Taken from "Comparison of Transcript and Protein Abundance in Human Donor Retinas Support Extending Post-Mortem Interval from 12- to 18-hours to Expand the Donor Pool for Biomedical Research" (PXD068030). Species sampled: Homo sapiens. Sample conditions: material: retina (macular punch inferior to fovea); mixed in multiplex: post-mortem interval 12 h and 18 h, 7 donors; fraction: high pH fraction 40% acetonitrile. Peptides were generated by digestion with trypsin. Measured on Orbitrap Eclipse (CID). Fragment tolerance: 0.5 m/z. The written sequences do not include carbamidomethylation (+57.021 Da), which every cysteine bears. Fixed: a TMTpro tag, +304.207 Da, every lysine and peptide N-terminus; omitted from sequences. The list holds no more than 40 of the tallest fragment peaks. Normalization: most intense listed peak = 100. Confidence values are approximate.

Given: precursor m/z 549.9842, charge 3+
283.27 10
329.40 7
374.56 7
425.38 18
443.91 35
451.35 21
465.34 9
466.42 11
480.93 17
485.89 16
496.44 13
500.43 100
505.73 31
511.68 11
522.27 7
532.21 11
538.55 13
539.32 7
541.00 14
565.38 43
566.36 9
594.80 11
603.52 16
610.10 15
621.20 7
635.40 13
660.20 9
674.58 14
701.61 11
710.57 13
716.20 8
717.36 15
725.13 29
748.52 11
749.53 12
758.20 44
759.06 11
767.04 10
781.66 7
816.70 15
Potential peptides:
1. WLLLTGISAQQN | toss-up, 40%
2. CVGQIERRGLR | long shot, 10%
The fragments do not clearly separate these candidates.
Measured neutral mass: 1646.931 Da
Identified fragments, assuming the first: 485.89 = b6-H2O++; 594.80 = b8++; 660.20 = y6; 717.36 = y7 or b3; 749.53 = b11-H2O++; 758.20 = b11++